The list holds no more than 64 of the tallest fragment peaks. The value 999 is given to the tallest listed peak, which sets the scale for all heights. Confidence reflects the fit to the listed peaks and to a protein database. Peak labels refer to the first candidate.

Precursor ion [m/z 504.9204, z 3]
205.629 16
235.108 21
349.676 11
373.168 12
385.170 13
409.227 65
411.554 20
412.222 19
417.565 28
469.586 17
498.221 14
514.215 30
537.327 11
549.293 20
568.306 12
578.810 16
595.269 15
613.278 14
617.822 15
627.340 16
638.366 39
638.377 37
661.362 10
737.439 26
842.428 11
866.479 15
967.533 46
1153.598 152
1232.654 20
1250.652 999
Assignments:
- y3, 409.227
- y4, 537.327
- y5, 638.377
- y6, 737.439
- y7, 866.479
- y8, 967.533
- y10, 1153.598
- y11, 1250.652
- y10-H2O(2+), 568.306
- y11-H2O, 1232.654
- a2, 235.108
- internal PGET, 385.170
- internal PGETE, 514.215
Likeliest peptide: DFPGETEVTKPHR
How sure: 99%
Other contenders: none close
PTMs: none | Calculated monoisotopic mass: 1511.7369 Da | Share of listed intensity explained: 83% | Cleavages seen: 8 of 12 | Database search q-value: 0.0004 | Precursor neutral mass: 1511.739 Da

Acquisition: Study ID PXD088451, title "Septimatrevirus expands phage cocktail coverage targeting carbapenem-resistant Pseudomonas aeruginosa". Proteins were cut into peptides with trypsin. Mass spectrometer: timsTOF HT.